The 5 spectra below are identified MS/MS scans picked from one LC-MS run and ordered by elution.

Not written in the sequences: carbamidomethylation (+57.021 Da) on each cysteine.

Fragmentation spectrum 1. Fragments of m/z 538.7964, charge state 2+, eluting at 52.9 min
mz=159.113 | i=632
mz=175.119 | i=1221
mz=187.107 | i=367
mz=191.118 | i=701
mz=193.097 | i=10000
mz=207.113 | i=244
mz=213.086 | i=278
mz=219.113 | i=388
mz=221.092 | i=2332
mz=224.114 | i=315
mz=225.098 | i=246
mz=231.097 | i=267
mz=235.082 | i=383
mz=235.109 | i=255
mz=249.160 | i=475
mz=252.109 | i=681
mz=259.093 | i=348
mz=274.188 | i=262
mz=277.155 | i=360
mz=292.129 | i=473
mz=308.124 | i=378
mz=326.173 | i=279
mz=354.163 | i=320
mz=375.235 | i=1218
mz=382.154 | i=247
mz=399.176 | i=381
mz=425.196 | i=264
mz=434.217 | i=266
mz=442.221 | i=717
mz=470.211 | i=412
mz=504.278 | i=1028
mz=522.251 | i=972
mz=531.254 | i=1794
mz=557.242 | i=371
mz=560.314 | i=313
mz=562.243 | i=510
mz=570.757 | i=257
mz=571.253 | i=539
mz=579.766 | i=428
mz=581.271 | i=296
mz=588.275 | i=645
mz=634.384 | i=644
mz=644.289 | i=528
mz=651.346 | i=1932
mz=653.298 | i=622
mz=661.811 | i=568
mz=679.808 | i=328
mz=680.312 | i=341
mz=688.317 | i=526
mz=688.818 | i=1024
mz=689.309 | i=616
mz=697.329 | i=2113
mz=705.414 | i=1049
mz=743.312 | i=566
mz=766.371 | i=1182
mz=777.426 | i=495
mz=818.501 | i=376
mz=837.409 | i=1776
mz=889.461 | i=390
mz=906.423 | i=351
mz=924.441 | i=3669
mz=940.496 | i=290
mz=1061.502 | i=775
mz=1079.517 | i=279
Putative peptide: EEIASISSLK
Certainty: 90%
Share of listed intensity explained: 6% | Bonds covered: 3 of 9 | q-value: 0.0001 | Order not fixed by the main ion series: S5-K10
Fragment ions:
mz=159.113 | i=632 | ion=none
mz=175.119 | i=1221 | ion=none
mz=187.107 | i=367 | ion=none
mz=191.118 | i=701 | ion=none
mz=193.097 | i=10000 | ion=none
mz=207.113 | i=244 | ion=none
mz=213.086 | i=278 | ion=none
mz=219.113 | i=388 | ion=none
mz=221.092 | i=2332 | ion=none
mz=224.114 | i=315 | ion=none
mz=225.098 | i=246 | ion=none
mz=231.097 | i=267 | ion=a2
mz=235.082 | i=383 | ion=none
mz=235.109 | i=255 | ion=none
mz=249.160 | i=475 | ion=none
mz=252.109 | i=681 | ion=none
mz=259.093 | i=348 | ion=b2
mz=274.188 | i=262 | ion=none
mz=277.155 | i=360 | ion=none
mz=292.129 | i=473 | ion=none
mz=308.124 | i=378 | ion=none
mz=326.173 | i=279 | ion=none
mz=354.163 | i=320 | ion=b3-H2O
mz=375.235 | i=1218 | ion=none
mz=382.154 | i=247 | ion=none
mz=399.176 | i=381 | ion=none
mz=425.196 | i=264 | ion=b4-H2O
mz=434.217 | i=266 | ion=none
mz=442.221 | i=717 | ion=none
mz=470.211 | i=412 | ion=none
mz=504.278 | i=1028 | ion=none
mz=522.251 | i=972 | ion=none
mz=531.254 | i=1794 | ion=none
mz=557.242 | i=371 | ion=none
mz=560.314 | i=313 | ion=none
mz=562.243 | i=510 | ion=none
mz=570.757 | i=257 | ion=none
mz=571.253 | i=539 | ion=none
mz=579.766 | i=428 | ion=none
mz=581.271 | i=296 | ion=none
mz=588.275 | i=645 | ion=none
mz=634.384 | i=644 | ion=y6
mz=644.289 | i=528 | ion=none
mz=651.346 | i=1932 | ion=none
mz=653.298 | i=622 | ion=none
mz=661.811 | i=568 | ion=none
mz=679.808 | i=328 | ion=none
mz=680.312 | i=341 | ion=none
mz=688.317 | i=526 | ion=none
mz=688.818 | i=1024 | ion=none
mz=689.309 | i=616 | ion=none
mz=697.329 | i=2113 | ion=none
mz=705.414 | i=1049 | ion=y7
mz=743.312 | i=566 | ion=none
mz=766.371 | i=1182 | ion=none
mz=777.426 | i=495 | ion=none
mz=818.501 | i=376 | ion=y8
mz=837.409 | i=1776 | ion=none
mz=889.461 | i=390 | ion=none
mz=906.423 | i=351 | ion=none
mz=924.441 | i=3669 | ion=none
mz=940.496 | i=290 | ion=none
mz=1061.502 | i=775 | ion=none
mz=1079.517 | i=279 | ion=none
Likely also present: GYAFNHSADFETVR, charge 3, m/z 538.58; its peaks: y1 175.119, b2 221.092, y2 274.188, b3 292.129, y3 375.235, y4 504.278, y5 651.346, y6 766.371, y7 837.409, y8 924.441, y9 1061.502

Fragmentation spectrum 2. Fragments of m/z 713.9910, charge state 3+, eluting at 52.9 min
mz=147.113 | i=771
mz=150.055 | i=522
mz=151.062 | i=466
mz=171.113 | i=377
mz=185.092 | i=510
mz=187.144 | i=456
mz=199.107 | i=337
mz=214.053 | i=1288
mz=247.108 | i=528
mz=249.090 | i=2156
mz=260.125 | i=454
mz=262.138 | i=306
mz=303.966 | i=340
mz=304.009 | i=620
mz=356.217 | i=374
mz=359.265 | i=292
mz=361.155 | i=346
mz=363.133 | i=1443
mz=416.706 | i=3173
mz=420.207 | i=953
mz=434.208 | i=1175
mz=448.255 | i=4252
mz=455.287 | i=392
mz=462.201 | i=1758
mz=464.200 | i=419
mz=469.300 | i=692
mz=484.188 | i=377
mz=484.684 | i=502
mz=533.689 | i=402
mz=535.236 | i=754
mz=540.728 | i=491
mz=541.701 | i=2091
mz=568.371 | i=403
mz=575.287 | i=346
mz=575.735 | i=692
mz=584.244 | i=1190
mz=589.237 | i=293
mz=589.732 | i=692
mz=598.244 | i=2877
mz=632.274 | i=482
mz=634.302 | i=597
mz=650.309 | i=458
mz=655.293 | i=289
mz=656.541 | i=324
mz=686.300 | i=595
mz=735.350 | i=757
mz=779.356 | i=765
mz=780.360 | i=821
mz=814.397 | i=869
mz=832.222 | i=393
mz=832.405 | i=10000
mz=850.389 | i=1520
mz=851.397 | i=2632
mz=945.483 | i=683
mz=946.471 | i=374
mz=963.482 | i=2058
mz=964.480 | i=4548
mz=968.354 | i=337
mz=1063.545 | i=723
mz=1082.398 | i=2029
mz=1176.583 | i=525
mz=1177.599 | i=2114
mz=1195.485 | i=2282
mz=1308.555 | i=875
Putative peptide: DPTCAHGNDNLLPTVDGTDK
Certainty: 99%
Share of listed intensity explained: 44% | Bonds covered: 10 of 19 | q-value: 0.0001 | Order not fixed by the main ion series: D1-D9, G17-T18
Fragment ions:
mz=147.113 | i=771 | ion=y1
mz=150.055 | i=522 | ion=none
mz=151.062 | i=466 | ion=none
mz=171.113 | i=377 | ion=int(PT-CO)
mz=185.092 | i=510 | ion=a2
mz=187.144 | i=456 | ion=none
mz=199.107 | i=337 | ion=int(PT)
mz=214.053 | i=1288 | ion=none
mz=247.108 | i=528 | ion=none
mz=249.090 | i=2156 | ion=none
mz=260.125 | i=454 | ion=none
mz=262.138 | i=306 | ion=y2
mz=303.966 | i=340 | ion=none
mz=304.009 | i=620 | ion=none
mz=356.217 | i=374 | ion=none
mz=359.265 | i=292 | ion=none
mz=361.155 | i=346 | ion=none
mz=363.133 | i=1443 | ion=none
mz=416.706 | i=3173 | ion=y8++
mz=420.207 | i=953 | ion=y4
mz=434.208 | i=1175 | ion=none
mz=448.255 | i=4252 | ion=none
mz=455.287 | i=392 | ion=none
mz=462.201 | i=1758 | ion=none
mz=464.200 | i=419 | ion=none
mz=469.300 | i=692 | ion=none
mz=484.188 | i=377 | ion=none
mz=484.684 | i=502 | ion=b9++
mz=533.689 | i=402 | ion=none
mz=535.236 | i=754 | ion=y5
mz=540.728 | i=491 | ion=none
mz=541.701 | i=2091 | ion=b10++
mz=568.371 | i=403 | ion=none
mz=575.287 | i=346 | ion=none
mz=575.735 | i=692 | ion=none
mz=584.244 | i=1190 | ion=none
mz=589.237 | i=293 | ion=b11-H2O++
mz=589.732 | i=692 | ion=b11-NH3++
mz=598.244 | i=2877 | ion=b11++
mz=632.274 | i=482 | ion=none
mz=634.302 | i=597 | ion=y6
mz=650.309 | i=458 | ion=none
mz=655.293 | i=289 | ion=none
mz=656.541 | i=324 | ion=none
mz=686.300 | i=595 | ion=none
mz=735.350 | i=757 | ion=y7
mz=779.356 | i=765 | ion=none
mz=780.360 | i=821 | ion=none
mz=814.397 | i=869 | ion=y8-H2O
mz=832.222 | i=393 | ion=none
mz=832.405 | i=10000 | ion=y8
mz=850.389 | i=1520 | ion=none
mz=851.397 | i=2632 | ion=none
mz=945.483 | i=683 | ion=y9
mz=946.471 | i=374 | ion=none
mz=963.482 | i=2058 | ion=none
mz=964.480 | i=4548 | ion=none
mz=968.354 | i=337 | ion=b9
mz=1063.545 | i=723 | ion=none
mz=1082.398 | i=2029 | ion=b10
mz=1176.583 | i=525 | ion=none
mz=1177.599 | i=2114 | ion=none
mz=1195.485 | i=2282 | ion=b11
mz=1308.555 | i=875 | ion=b12
Likely also present: TM(+15.99)NVLAESDPGFK, charge 2, m/z 712.84; its peaks: b2 249.090, b3 363.133, y4 448.255, b4 462.201, b5 575.287, y7 779.356, y8 850.389, y9 963.482, y11 1176.583

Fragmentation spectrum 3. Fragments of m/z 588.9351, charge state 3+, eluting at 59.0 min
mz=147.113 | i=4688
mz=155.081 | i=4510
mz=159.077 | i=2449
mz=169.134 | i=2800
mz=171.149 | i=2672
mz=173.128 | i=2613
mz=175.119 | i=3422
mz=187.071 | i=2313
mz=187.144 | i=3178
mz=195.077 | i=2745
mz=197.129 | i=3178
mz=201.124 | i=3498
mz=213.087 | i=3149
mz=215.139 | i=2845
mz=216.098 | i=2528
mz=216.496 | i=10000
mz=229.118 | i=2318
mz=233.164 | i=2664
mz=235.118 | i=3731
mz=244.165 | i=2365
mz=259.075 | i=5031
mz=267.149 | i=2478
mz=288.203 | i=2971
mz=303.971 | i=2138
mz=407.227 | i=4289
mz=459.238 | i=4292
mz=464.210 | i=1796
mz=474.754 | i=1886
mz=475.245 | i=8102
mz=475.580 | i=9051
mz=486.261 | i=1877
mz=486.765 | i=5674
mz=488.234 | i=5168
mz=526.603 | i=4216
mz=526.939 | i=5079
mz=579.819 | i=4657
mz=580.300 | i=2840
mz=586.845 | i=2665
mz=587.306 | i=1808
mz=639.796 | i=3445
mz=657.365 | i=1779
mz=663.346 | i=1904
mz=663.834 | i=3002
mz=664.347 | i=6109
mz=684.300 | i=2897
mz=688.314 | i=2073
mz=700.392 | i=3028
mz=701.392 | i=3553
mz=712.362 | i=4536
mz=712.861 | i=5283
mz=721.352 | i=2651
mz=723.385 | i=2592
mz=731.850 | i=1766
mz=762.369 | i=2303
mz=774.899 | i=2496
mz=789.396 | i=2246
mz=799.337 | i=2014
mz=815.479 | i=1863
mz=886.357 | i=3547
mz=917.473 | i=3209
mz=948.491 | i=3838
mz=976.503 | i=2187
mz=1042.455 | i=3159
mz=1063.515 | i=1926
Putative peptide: EM(+15.99)LPHVGVSDFCETK
Certainty: 90%
Share of listed intensity explained: 15% | Bonds covered: 7 of 14 | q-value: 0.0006 | Order not fixed by the main ion series: E1-L3, H5-V6, G7-V8, F11-T14
Fragment ions:
mz=147.113 | i=4688 | ion=y1
mz=155.081 | i=4510 | ion=none
mz=159.077 | i=2449 | ion=none
mz=169.134 | i=2800 | ion=none
mz=171.149 | i=2672 | ion=none
mz=173.128 | i=2613 | ion=none
mz=175.119 | i=3422 | ion=none
mz=187.071 | i=2313 | ion=none
mz=187.144 | i=3178 | ion=none
mz=195.077 | i=2745 | ion=none
mz=197.129 | i=3178 | ion=none
mz=201.124 | i=3498 | ion=none
mz=213.087 | i=3149 | ion=b2-CH4SO
mz=215.139 | i=2845 | ion=none
mz=216.098 | i=2528 | ion=none
mz=216.496 | i=10000 | ion=none
mz=229.118 | i=2318 | ion=none
mz=233.164 | i=2664 | ion=none
mz=235.118 | i=3731 | ion=none
mz=244.165 | i=2365 | ion=none
mz=259.075 | i=5031 | ion=b2-H2O
mz=267.149 | i=2478 | ion=none
mz=288.203 | i=2971 | ion=none
mz=303.971 | i=2138 | ion=none
mz=407.227 | i=4289 | ion=none
mz=459.238 | i=4292 | ion=none
mz=464.210 | i=1796 | ion=none
mz=474.754 | i=1886 | ion=none
mz=475.245 | i=8102 | ion=none
mz=475.580 | i=9051 | ion=none
mz=486.261 | i=1877 | ion=none
mz=486.765 | i=5674 | ion=none
mz=488.234 | i=5168 | ion=none
mz=526.603 | i=4216 | ion=none
mz=526.939 | i=5079 | ion=none
mz=579.819 | i=4657 | ion=none
mz=580.300 | i=2840 | ion=none
mz=586.845 | i=2665 | ion=none
mz=587.306 | i=1808 | ion=none
mz=639.796 | i=3445 | ion=y11++
mz=657.365 | i=1779 | ion=none
mz=663.346 | i=1904 | ion=none
mz=663.834 | i=3002 | ion=none
mz=664.347 | i=6109 | ion=none
mz=684.300 | i=2897 | ion=y5
mz=688.314 | i=2073 | ion=y12++
mz=700.392 | i=3028 | ion=none
mz=701.392 | i=3553 | ion=none
mz=712.362 | i=4536 | ion=none
mz=712.861 | i=5283 | ion=none
mz=721.352 | i=2651 | ion=none
mz=723.385 | i=2592 | ion=none
mz=731.850 | i=1766 | ion=none
mz=762.369 | i=2303 | ion=b7-H2O
mz=774.899 | i=2496 | ion=none
mz=789.396 | i=2246 | ion=none
mz=799.337 | i=2014 | ion=y6
mz=815.479 | i=1863 | ion=none
mz=886.357 | i=3547 | ion=y7
mz=917.473 | i=3209 | ion=none
mz=948.491 | i=3838 | ion=none
mz=976.503 | i=2187 | ion=none
mz=1042.455 | i=3159 | ion=y9
mz=1063.515 | i=1926 | ion=none

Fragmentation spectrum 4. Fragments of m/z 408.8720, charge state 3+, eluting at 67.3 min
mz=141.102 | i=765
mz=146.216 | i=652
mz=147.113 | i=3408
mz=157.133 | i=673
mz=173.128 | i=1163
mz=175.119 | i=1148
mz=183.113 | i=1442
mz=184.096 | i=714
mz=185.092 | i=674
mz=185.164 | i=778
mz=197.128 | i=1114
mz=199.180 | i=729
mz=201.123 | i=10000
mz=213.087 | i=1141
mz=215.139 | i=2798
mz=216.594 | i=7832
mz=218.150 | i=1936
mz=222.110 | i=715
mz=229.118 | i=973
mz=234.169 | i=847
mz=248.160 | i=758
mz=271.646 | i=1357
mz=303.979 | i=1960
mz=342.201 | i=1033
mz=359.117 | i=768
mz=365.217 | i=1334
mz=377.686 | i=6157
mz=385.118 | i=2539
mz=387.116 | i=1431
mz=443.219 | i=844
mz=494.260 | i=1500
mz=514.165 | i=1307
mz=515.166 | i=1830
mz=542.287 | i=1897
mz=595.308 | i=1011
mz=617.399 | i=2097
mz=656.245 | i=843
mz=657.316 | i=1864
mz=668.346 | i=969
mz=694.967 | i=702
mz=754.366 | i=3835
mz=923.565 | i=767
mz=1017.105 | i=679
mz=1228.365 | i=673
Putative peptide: DLELPDVHMR
Certainty: 99%
Share of listed intensity explained: 37% | Bonds covered: 6 of 9 | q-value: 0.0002 | Order not fixed by the main ion series: D1-L2, E3-L4, H8-M9
Fragment ions:
mz=141.102 | i=765 | ion=none
mz=146.216 | i=652 | ion=none
mz=147.113 | i=3408 | ion=none
mz=157.133 | i=673 | ion=none
mz=173.128 | i=1163 | ion=none
mz=175.119 | i=1148 | ion=y1
mz=183.113 | i=1442 | ion=none
mz=184.096 | i=714 | ion=none
mz=185.092 | i=674 | ion=none
mz=185.164 | i=778 | ion=none
mz=197.128 | i=1114 | ion=none
mz=199.180 | i=729 | ion=none
mz=201.123 | i=10000 | ion=a2
mz=213.087 | i=1141 | ion=none
mz=215.139 | i=2798 | ion=none
mz=216.594 | i=7832 | ion=none
mz=218.150 | i=1936 | ion=none
mz=222.110 | i=715 | ion=y3++
mz=229.118 | i=973 | ion=b2
mz=234.169 | i=847 | ion=none
mz=248.160 | i=758 | ion=none
mz=271.646 | i=1357 | ion=y4++
mz=303.979 | i=1960 | ion=none
mz=342.201 | i=1033 | ion=none
mz=359.117 | i=768 | ion=none
mz=365.217 | i=1334 | ion=none
mz=377.686 | i=6157 | ion=y6++
mz=385.118 | i=2539 | ion=none
mz=387.116 | i=1431 | ion=none
mz=443.219 | i=844 | ion=y3
mz=494.260 | i=1500 | ion=none
mz=514.165 | i=1307 | ion=none
mz=515.166 | i=1830 | ion=none
mz=542.287 | i=1897 | ion=y4
mz=595.308 | i=1011 | ion=none
mz=617.399 | i=2097 | ion=none
mz=656.245 | i=843 | ion=none
mz=657.316 | i=1864 | ion=y5
mz=668.346 | i=969 | ion=none
mz=694.967 | i=702 | ion=none
mz=754.366 | i=3835 | ion=y6
mz=923.565 | i=767 | ion=none
mz=1017.105 | i=679 | ion=none
mz=1228.365 | i=673 | ion=none

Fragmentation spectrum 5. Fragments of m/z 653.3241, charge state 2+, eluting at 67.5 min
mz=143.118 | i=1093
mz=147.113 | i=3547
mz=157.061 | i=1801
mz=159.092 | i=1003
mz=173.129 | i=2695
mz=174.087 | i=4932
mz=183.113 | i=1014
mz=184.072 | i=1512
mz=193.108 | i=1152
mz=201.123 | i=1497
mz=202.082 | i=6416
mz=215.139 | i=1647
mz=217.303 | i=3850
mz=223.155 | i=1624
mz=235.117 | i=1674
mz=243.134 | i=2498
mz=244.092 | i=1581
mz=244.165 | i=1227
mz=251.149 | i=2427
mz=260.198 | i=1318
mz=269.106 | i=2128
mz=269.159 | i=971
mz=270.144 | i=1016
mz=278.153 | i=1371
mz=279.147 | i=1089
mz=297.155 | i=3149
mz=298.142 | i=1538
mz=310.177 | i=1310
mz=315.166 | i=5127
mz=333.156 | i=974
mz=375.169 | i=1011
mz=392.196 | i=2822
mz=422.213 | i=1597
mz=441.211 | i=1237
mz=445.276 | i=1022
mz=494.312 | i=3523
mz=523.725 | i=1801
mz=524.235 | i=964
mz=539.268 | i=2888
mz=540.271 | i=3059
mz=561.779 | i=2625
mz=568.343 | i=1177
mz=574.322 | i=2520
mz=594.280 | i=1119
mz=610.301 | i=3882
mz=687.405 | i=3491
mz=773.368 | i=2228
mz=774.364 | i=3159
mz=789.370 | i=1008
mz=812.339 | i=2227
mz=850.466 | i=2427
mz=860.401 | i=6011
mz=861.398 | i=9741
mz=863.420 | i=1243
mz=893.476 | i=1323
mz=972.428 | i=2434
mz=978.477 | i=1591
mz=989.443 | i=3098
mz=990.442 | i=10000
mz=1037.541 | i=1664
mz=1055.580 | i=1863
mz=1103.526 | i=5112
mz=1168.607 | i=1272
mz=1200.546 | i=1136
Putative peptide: HMEDWIPHLK
Certainty: 90%
Share of listed intensity explained: 11% | Bonds covered: 4 of 9 | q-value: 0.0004 | Order not fixed by the main ion series: H1-M2, E3-I6, P7-H8
Fragment ions:
mz=143.118 | i=1093 | ion=none
mz=147.113 | i=3547 | ion=y1
mz=157.061 | i=1801 | ion=none
mz=159.092 | i=1003 | ion=imm(W)
mz=173.129 | i=2695 | ion=none
mz=174.087 | i=4932 | ion=none
mz=183.113 | i=1014 | ion=none
mz=184.072 | i=1512 | ion=none
mz=193.108 | i=1152 | ion=none
mz=201.123 | i=1497 | ion=none
mz=202.082 | i=6416 | ion=none
mz=215.139 | i=1647 | ion=none
mz=217.303 | i=3850 | ion=none
mz=223.155 | i=1624 | ion=none
mz=235.117 | i=1674 | ion=none
mz=243.134 | i=2498 | ion=none
mz=244.092 | i=1581 | ion=none
mz=244.165 | i=1227 | ion=none
mz=251.149 | i=2427 | ion=none
mz=260.198 | i=1318 | ion=y2
mz=269.106 | i=2128 | ion=b2
mz=269.159 | i=971 | ion=none
mz=270.144 | i=1016 | ion=none
mz=278.153 | i=1371 | ion=none
mz=279.147 | i=1089 | ion=none
mz=297.155 | i=3149 | ion=none
mz=298.142 | i=1538 | ion=none
mz=310.177 | i=1310 | ion=none
mz=315.166 | i=5127 | ion=none
mz=333.156 | i=974 | ion=none
mz=375.169 | i=1011 | ion=none
mz=392.196 | i=2822 | ion=none
mz=422.213 | i=1597 | ion=none
mz=441.211 | i=1237 | ion=none
mz=445.276 | i=1022 | ion=none
mz=494.312 | i=3523 | ion=y4
mz=523.725 | i=1801 | ion=b8++
mz=524.235 | i=964 | ion=none
mz=539.268 | i=2888 | ion=none
mz=540.271 | i=3059 | ion=none
mz=561.779 | i=2625 | ion=none
mz=568.343 | i=1177 | ion=none
mz=574.322 | i=2520 | ion=none
mz=594.280 | i=1119 | ion=none
mz=610.301 | i=3882 | ion=none
mz=687.405 | i=3491 | ion=none
mz=773.368 | i=2228 | ion=none
mz=774.364 | i=3159 | ion=none
mz=789.370 | i=1008 | ion=none
mz=812.339 | i=2227 | ion=b6
mz=850.466 | i=2427 | ion=none
mz=860.401 | i=6011 | ion=none
mz=861.398 | i=9741 | ion=none
mz=863.420 | i=1243 | ion=none
mz=893.476 | i=1323 | ion=none
mz=972.428 | i=2434 | ion=none
mz=978.477 | i=1591 | ion=none
mz=989.443 | i=3098 | ion=none
mz=990.442 | i=10000 | ion=none
mz=1037.541 | i=1664 | ion=y8
mz=1055.580 | i=1863 | ion=none
mz=1103.526 | i=5112 | ion=none
mz=1168.607 | i=1272 | ion=none
mz=1200.546 | i=1136 | ion=none
Likely also present: NSLESYAFNMK, charge 2, m/z 652.30; its peaks: b2 202.082, y2 278.153, b3 315.166, y3 392.196, y4 539.268, y5 610.301, y6 773.368, y7 860.401, y8 989.443

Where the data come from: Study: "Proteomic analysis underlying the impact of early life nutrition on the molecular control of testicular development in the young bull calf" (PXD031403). Organism of origin: Bos taurus. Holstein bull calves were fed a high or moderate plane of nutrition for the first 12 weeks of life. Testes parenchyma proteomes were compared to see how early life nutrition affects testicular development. Recorded for this sample: material: testes parenchyma. The peptides come from proteins digested with trypsin. These are HCD spectra acquired on Q Exactive.